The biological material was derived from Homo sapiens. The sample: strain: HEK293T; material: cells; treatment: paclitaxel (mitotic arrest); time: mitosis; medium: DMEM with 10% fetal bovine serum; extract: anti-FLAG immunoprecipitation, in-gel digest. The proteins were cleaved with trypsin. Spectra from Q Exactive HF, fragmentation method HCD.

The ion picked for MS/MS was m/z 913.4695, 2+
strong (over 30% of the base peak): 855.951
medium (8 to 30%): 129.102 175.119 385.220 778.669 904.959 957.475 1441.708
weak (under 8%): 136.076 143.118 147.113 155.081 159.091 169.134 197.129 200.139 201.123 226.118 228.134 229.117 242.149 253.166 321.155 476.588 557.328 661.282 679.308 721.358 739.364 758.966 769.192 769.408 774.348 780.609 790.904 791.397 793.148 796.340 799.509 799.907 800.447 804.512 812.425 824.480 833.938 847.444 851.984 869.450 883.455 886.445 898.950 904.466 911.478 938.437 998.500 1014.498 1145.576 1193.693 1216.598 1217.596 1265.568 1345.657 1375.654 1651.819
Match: DIRPGAAFE(+57.02)PTYIYR (confidence 50%)
Measured neutral mass: 1824.924 Da
Peak identities: 136.076 immonium Y, 155.081 int PG, 175.119 y1, 201.123 a2, 226.118 int PGA, 229.117 b2, 321.155 y2-NH3, 385.220 b3, 721.358 y12++, 790.904 y13-NH3++, 812.425 y6, 847.444 y14-NH3++, 855.951 y14++, 904.466 precursor-H2O++, 904.959 precursor-NH3++, 998.500 y7, 1014.498 b9, 1145.576 y8, 1216.598 y9, 1217.596 y9 isotope, 1375.654 b12, 1441.708 y12, 1651.819 b14